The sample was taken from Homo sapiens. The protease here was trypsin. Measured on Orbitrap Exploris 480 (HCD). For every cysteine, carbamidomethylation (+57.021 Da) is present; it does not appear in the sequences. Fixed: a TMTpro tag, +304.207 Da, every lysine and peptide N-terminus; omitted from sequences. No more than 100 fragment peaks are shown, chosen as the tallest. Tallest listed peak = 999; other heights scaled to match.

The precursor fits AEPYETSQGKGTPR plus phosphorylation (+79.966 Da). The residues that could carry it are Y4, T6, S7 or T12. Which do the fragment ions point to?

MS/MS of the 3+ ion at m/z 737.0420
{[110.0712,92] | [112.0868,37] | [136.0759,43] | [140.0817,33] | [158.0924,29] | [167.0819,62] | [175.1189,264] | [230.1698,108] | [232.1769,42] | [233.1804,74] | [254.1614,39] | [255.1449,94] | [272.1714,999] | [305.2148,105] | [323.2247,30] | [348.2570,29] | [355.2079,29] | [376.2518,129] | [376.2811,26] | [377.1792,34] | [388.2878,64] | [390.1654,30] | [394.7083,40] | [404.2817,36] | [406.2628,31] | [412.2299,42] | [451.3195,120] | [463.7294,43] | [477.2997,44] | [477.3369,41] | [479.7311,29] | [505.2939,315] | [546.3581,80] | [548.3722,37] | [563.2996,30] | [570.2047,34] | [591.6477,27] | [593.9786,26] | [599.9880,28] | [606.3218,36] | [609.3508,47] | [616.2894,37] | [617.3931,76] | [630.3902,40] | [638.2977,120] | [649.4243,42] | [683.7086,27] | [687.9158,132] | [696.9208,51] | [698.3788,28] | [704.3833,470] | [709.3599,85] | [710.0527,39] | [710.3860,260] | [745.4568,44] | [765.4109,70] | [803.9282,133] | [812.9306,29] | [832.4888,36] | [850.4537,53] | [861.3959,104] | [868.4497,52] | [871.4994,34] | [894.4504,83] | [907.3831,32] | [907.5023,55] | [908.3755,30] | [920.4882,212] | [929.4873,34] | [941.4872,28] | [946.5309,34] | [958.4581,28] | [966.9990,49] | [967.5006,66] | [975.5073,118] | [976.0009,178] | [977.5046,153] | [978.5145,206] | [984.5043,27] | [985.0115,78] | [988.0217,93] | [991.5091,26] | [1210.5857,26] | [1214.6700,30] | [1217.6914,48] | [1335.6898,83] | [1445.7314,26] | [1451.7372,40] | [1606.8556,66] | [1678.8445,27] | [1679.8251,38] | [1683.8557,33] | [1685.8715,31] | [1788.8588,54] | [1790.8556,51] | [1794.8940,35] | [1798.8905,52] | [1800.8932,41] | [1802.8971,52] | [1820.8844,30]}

The assignment to T12 agrees with b10 2+ at 850.4537 and b8 at 1210.5857, while the assignment to S7 does not. What is seen for b10 2+ at 850.4537 and b8 at 1210.5857 fits T12 and does not fit T6. Agreement with b4 at 765.4109, b10 2+ at 850.4537 and b5 at 894.4504 is found for T12 but not for Y4. The modification lies on T12, hence AEPYETSQGKGT[+79.9663]PR.

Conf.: near certain, 99%
Marked peaks:
| m/z | ion |
|---|---|
| 112.09 | immonium R-NH3 |
| 136.08 | immonium Y |
| 158.09 | y1-NH3 |
| 175.12 | y1 |
| 254.16 | y2-H2O |
| 255.14 | y2-NH3 |
| 272.17 | y2 |
| 305.21 | tag ion |
| 348.26 | a1 |
| 355.21 | y3-H3PO4 |
| 376.25 | b1 |
| 390.17 | internal EPY |
| 412.23 | y4-H3PO4 |
| 477.30 | a2 |
| 505.29 | b2 |
| 609.35 | y9-H3PO4 2+ |
| 704.38 | prec-H3PO4 3+ |
| 765.41 | b4 |
| 803.93 | y12-H3PO4 2+ |
| 850.45 | b10 2+ |
| 868.45 | y13-H3PO4 2+ |
| 894.45 | b5 |
| 920.49 | b12-H3PO4 2+ |
| 1210.59 | b8 |
| 1217.69 | y9-H3PO4 |
| 1606.86 | y12-H3PO4 |